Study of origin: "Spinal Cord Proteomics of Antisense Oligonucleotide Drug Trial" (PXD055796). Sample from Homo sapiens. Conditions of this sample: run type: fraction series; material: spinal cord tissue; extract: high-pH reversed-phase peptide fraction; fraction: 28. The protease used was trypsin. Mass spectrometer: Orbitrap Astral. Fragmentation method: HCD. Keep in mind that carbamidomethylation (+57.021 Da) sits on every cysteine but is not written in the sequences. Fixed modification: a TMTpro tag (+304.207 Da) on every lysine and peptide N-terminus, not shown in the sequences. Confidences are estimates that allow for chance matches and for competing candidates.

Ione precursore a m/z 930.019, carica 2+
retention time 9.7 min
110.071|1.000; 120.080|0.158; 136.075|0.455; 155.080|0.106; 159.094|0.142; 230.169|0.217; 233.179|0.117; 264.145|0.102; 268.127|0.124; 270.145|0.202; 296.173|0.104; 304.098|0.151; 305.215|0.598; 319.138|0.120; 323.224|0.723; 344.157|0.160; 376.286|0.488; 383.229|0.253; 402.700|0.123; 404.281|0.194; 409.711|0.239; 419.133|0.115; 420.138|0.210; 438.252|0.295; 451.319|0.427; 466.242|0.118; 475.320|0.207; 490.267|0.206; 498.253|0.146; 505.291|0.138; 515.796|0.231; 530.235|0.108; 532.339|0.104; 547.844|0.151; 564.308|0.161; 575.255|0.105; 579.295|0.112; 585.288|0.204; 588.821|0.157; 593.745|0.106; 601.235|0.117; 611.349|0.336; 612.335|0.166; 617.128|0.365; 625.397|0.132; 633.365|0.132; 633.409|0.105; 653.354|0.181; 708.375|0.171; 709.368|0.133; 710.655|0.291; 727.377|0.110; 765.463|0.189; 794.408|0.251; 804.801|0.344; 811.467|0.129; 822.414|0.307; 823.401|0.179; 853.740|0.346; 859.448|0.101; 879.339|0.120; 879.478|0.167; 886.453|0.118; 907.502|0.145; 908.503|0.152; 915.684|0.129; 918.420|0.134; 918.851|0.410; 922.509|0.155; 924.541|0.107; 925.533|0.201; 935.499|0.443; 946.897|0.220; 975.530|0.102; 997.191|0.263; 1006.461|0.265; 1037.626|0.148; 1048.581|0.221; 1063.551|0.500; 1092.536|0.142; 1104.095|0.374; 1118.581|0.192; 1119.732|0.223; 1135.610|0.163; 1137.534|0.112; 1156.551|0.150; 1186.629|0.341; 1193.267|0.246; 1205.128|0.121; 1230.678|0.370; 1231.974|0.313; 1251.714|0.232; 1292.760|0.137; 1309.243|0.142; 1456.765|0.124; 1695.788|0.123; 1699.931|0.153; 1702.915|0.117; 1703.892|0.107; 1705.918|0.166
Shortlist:
1. VCGSNLLSICK | confident, 99%
Mods: only the fixed ones
Explained intensity: 22%
Cleavages seen: 9 of 10
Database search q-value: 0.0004
Protein's organism: Homo sapiens
Order not shown by the fragments: G3-S4
Peak assignments:
ion	m/z
whole tag	305.215
a1	376.286
b6	935.499
y1	451.319
b9-H2O	1230.678
y2	611.349
b5	822.414
b7	1048.581
b1	404.281
b8-NH3	1118.581
b4	708.375
b8	1135.610
b2	564.308
a6+i	908.503
y6	1037.626
a6	907.502
y4	811.467
y5	924.541